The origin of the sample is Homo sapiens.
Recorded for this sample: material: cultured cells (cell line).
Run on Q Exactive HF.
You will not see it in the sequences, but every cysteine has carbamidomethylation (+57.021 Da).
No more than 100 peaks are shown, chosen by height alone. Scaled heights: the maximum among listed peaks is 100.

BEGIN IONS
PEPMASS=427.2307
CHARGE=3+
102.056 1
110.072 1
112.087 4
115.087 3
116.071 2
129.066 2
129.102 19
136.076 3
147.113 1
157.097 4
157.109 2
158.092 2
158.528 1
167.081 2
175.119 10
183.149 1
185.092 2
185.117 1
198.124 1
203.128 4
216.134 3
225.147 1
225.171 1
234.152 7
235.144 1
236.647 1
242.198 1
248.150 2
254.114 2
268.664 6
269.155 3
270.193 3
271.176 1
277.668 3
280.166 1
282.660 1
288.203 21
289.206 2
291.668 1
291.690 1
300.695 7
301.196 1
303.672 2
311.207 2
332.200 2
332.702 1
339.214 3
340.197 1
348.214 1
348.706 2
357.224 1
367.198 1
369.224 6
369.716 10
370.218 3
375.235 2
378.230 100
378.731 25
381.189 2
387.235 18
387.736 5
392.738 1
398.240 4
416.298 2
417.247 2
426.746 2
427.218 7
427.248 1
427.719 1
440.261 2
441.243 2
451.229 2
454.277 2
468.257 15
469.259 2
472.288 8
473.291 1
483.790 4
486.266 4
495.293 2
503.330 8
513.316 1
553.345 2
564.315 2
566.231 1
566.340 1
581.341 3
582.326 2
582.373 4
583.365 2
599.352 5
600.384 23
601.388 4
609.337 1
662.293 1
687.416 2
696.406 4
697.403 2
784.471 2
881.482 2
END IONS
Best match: LLEARLT(ph)DLR
Certainty: good
Modified residues: phosphorylation on T7 | Theoretical neutral mass: 1278.6697 Da | Mass error: +0.4 ppm | Intensity explained: 40% | Bonds covered: 3 of 9 | Neutral mass: 1278.670 Da | Residues whose order the peaks leave open: L1-R5, L6-D8
Peak assignments:
175.119,y(1)
288.203,y(2)
583.365,b(5)
157.109,y(1)-H2O
158.092,y(1)-NH3
270.193,y(2)-H2O
271.176,y(2)-NH3
486.266,y(4)-H3PO4
566.231,y(4)-H2O
599.352,y(5)-H3PO4
378.230,y(6)-H3PO4++
566.340,b(5)-NH3
102.056,Imm-E
112.087,Imm-R-NH3
289.206,y(2) M+1
378.731,y(6)-H3PO4++ M+1
Further peaks fit a co-eluting peptide: SKLS(ph)PSPSLRK, charge 3, m/z 427.23; its peaks: y(1) 147.113, b(2) 216.134, y(3) 416.298, y(4) 503.330, y(5) 600.384, y(6) 687.416, y(7) 784.471